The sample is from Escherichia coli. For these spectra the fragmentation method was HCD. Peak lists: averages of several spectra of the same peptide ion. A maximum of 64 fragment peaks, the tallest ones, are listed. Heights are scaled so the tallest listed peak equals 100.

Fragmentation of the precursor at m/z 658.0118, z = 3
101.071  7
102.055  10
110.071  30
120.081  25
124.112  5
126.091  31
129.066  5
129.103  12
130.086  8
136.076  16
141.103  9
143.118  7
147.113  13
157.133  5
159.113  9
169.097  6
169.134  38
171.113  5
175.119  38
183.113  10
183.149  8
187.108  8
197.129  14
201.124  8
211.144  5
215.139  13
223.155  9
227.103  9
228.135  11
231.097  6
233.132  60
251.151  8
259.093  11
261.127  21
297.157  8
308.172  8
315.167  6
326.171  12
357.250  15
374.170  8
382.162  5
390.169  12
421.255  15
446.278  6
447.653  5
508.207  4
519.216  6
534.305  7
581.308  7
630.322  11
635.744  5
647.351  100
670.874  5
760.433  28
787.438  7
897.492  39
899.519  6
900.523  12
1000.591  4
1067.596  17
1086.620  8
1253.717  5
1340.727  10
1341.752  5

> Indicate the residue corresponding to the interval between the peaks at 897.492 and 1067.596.
The spacing of 170.104 matches lysine (K) with acetylation, whose residue mass is 170.106.

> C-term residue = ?
Arginine, symbol R.

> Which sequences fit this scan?
1. M(+15.99)LEEISSVK(+42.01)HIPEFVR	0.99

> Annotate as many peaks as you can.
102.055 [immonium E]; 110.071 [immonium H]; 120.081 [immonium F]; 126.091 [immonium K(ac)-NH3]; 143.118 [immonium K(ac)]; 159.113 [int. SV-CO]; 169.097 [int. SV-H2O]; 175.119 [y(1)+]; 183.113 [int. IS-H2O]; 183.149 [int. IP-CO]; 187.108 [int. SV]; 197.129 [b(2)-CH4SO+]; 201.124 [int. IS]; 211.144 [int. IP]; 223.155 [int. HI-CO]; 227.103 [int. PE]; 231.097 [int. EE-CO]; 233.132 [a(2)+]; 251.151 [int. HI]; 259.093 [int. EE]; 261.127 [b(2)+]; 308.172 [int. K(+42.01)H]; 326.171 [b(3)-CH4SO+]; 374.170 [int. PEF]; 390.169 [b(3)+]; 421.255 [y(3)+]; 519.216 [b(4)+]; 534.305 [y(8)++]; 630.322 [y(5)-NH3+]; 647.351 [y(5)+]; 670.874 [y(11)++]; 760.433 [y(6)+]; 897.492 [y(7)+]; 1067.596 [y(8)+]; 1340.727 [y(11)+]; 1341.752 [y(11)+ 13C]

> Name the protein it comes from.
Citrate synthase (gltA, P0ABH7), residues 275 to 290.